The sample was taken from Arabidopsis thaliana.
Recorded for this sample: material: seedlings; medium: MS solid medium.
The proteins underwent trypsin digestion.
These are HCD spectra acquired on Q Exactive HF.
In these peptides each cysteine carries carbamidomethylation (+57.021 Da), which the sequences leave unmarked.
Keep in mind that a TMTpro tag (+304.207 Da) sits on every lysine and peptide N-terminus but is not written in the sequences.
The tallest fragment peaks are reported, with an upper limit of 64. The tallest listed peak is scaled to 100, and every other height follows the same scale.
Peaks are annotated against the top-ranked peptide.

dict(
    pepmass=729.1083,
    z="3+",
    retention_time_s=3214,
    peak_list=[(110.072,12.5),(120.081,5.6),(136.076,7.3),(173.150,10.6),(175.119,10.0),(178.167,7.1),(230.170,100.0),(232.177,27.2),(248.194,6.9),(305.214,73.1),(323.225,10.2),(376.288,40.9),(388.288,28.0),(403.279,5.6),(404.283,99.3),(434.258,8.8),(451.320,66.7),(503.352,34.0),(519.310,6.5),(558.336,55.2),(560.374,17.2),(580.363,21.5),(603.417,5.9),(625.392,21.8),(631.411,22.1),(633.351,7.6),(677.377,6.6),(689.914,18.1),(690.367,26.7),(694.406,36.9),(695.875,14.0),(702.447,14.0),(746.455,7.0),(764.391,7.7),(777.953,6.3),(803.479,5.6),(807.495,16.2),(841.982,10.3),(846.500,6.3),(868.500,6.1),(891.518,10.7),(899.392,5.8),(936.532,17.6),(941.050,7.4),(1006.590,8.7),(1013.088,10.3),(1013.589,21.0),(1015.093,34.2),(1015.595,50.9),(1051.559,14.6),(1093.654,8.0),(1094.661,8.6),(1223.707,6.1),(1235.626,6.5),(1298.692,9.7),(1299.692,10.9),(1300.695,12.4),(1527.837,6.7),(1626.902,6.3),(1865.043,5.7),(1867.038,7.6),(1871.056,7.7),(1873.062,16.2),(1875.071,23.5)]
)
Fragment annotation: intact tag at 305.214 | a(1) at 376.288 | b(1) at 404.283 | y(1) at 451.320 | b(2) at 503.352 | b(3) at 560.374 | y(2) at 580.363 | a(4) at 603.417 | b(7)++ at 625.392 | b(4) at 631.411 | y(3)-NH3 at 677.377 | b(8)++ at 689.914 | y(3) at 694.406 | b(5) at 702.447 | b(9)++ at 746.455 | y(8)++ at 777.953 | b(10)++ at 803.479 | y(4) at 807.495 | y(10)++ at 841.982 | y(11)++ at 891.518 | y(5) at 936.532 | y(6) at 1051.559
Proposed sequence: VVGAAKDEINEK [99%]
Mods: only the fixed ones | Molecular formula: C78[13C]21H168N18[15N]6O29 | Monoisotopic mass: 2184.2936 Da | Mass error: +4.3 ppm | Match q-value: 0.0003 | Protein match: Thioredoxin H5 (TRX5, Q39241) | Taxon: Arabidopsis thaliana | Precursor neutral mass: 2184.303 Da | Order not shown by the fragments: none